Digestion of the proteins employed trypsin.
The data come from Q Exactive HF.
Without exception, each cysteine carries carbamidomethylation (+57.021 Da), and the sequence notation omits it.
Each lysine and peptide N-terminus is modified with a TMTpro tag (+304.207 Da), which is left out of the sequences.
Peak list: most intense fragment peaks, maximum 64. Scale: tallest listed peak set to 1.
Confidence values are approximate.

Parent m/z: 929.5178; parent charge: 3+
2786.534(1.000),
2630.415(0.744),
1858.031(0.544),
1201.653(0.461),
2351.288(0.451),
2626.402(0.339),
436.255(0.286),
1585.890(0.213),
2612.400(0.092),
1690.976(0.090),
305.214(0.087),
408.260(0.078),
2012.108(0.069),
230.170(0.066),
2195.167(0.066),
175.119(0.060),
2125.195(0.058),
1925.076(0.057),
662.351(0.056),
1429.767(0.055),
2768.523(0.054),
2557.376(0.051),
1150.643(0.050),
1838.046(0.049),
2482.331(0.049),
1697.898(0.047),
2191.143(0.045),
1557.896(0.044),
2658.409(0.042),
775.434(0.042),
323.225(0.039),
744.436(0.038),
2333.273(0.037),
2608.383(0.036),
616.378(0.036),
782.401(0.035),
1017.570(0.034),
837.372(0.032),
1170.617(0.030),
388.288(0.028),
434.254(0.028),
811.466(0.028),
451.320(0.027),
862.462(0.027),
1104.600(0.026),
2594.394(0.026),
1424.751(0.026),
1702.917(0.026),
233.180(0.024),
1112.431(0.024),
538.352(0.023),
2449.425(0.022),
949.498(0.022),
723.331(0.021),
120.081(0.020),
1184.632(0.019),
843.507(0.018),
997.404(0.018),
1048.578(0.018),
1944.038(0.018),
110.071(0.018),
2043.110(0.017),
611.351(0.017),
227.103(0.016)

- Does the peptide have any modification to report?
  The answer is no.

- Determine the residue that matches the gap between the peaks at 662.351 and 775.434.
  Observed difference: 113.083. Matching residue: leucine or isoleucine (L/I). Residue mass: 113.084.

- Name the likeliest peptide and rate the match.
  MPELSSFGKPSSSVQGTGLIR
Posterior probability: 99%

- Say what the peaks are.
  prec = 2786.534, y12 = 1201.653, y20 = 2351.288, b1 = 436.255, b9 = 1585.890, y14 = 1690.976, whole tag = 305.214, a1 = 408.260, y17 = 2012.108, y1 = 175.119, y18 = 2125.195, y16 = 1925.076, b3 = 662.351, y15 = 1838.046, b19-NH3 = 2482.331, a9 = 1557.896, b4 = 775.434, y7 = 744.436, y20-H2O = 2333.273, y6 = 616.378, y10 = 1017.570, b5 = 862.462, y11 = 1104.600, b20-H2O = 2594.394, b6 = 949.498, immonium F = 120.081, y12-NH3 = 1184.632, y8 = 843.507, b13 = 1944.038, b14 = 2043.110

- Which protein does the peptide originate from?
  Rho GTPase-activating protein 12 (Arhgap12, A0A8I6AN18), residues 108 to 128.